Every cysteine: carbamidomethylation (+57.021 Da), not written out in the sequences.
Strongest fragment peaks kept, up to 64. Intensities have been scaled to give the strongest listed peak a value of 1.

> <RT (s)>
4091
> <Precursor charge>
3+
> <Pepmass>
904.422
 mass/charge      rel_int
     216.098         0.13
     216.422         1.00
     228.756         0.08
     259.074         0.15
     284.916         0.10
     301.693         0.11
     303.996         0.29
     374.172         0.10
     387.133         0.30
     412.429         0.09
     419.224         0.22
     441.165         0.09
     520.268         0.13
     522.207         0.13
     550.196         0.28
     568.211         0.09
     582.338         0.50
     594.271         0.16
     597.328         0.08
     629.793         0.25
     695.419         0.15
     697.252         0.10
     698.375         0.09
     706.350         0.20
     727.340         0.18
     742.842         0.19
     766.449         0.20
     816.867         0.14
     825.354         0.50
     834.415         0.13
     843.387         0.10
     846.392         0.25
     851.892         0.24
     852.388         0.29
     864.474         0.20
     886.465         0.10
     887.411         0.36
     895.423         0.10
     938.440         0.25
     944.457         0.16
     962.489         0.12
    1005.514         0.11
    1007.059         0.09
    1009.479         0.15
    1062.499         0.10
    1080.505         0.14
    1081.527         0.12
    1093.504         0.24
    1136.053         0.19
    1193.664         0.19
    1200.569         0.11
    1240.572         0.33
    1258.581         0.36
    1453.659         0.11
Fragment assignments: y9 (825.354), b17 2+ (887.411), b12 (1258.581), b12-H2O (1240.572), b16 2+ isotope (852.388), b12 2+ (629.793), y10 (938.440), b16 2+ (851.892), y23 2+ (1136.053), b14 2+ (742.842), y15 2+ (727.340), b11 2+ (594.271), y11 (1009.479), y12 (1080.505), y15 (1453.659), y24 2+ (1200.569), y22 2+ (1062.499), int PEF (374.172), b16-NH3 2+ (843.387), b4 (441.165)
Rank 1: SSHEFDGRTGLAPEFAALGESGSSSSK
Posterior probability: 0.90
PTMs: none; Chemical formula: C114H175N33O44; Monoisotopic mass: 2710.2471 Da; Explained intensity: 40%; Bonds covered: 10 of 26; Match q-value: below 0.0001; From protein: Fibrinogen alpha chain (FGA, P02672); Observed mass: 2710.244 Da
Probably co-isolated: EM(ox)QYFMQQWTGTNK/2 at m/z 904.39, with y4 (419.224), y5 (520.268), y6 (706.350), y9 (1093.504)

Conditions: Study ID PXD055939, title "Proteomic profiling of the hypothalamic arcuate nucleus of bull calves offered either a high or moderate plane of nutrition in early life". Source organism: Bos taurus. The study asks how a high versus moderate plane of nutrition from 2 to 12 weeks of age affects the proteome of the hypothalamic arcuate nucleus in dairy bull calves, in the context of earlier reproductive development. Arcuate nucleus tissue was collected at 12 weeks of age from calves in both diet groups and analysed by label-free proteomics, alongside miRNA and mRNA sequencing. Sample details: material: hypothalamic arcuate nucleus. Digested with trypsin. Instrument used: Q Exactive HF. Fragmentation used: HCD.